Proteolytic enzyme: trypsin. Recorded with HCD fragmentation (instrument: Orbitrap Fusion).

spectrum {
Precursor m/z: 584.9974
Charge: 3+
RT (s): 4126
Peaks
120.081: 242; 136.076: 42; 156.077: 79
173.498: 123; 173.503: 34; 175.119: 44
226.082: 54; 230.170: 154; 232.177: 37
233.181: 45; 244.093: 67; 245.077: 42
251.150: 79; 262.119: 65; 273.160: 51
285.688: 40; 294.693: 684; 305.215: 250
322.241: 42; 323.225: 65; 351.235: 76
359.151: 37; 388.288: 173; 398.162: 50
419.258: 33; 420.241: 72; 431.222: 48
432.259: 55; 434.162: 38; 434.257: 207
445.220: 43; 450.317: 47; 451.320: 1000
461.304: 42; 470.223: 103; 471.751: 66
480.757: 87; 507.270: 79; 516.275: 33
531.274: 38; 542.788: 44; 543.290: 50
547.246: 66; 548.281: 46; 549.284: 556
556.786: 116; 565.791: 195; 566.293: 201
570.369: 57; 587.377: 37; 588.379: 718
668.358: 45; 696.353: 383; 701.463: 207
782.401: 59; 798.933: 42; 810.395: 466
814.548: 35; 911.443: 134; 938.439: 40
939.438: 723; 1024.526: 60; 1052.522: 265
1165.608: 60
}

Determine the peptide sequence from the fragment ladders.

The precursor ion (m/z 584.9974, charge 3+) has a neutral mass of 1751.970 Da.

Here is the y series, read from the C-terminus and starting from water plus a proton (19.018):
y1 451.320: +432.302 = K(+304.21)
y2 588.379: +137.059 = H
y3 701.463: +113.084 = L/I
y4 814.548: +113.085 = L/I
From the last y ion to the intact peptide (MH+): 938.43 = a stretch that the mass alone does not identify

b series | from N-terminus | start H+ (1.007):
b1 434.257: +433.250 = E with the terminal +304.21
b2 549.284: +115.027 = D
b3 696.353: +147.069 = F
b4 810.395: +114.042 = N
b5 939.438: +129.043 = E
b6 1052.522: +113.084 = L/I
b7 1165.608: +113.086 = L/I
From the final b ion to the whole peptide (MH+ minus water): 569.36 = perhaps H + K(+304.21) (order unknown)

Assigned peptide [TMTpro]-EDFNELLHK[TMTpro], theoretical mass 1751.970 Da. The mass differences alone cannot distinguish L from I.

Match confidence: firm, 99%
Peaks accounted for:
- imm F, 120.081
- internal NE-H2O, 226.082
- internal NE, 244.093
- internal LH, 251.150
- internal FN, 262.119
- y2^2, 294.693
- whole tag, 305.215
- y3^2, 351.235
- b1, 434.257
- y1, 451.320
- b2-H2O, 531.274
- b2, 549.284
- y2-H2O, 570.369
- y2, 588.379
- a3, 668.358
- b3, 696.353
- y3, 701.463
- a4, 782.401
- b4, 810.395
- y4, 814.548
- a5, 911.443
- b5, 939.438
- a6, 1024.526
- b6, 1052.522
- b7, 1165.608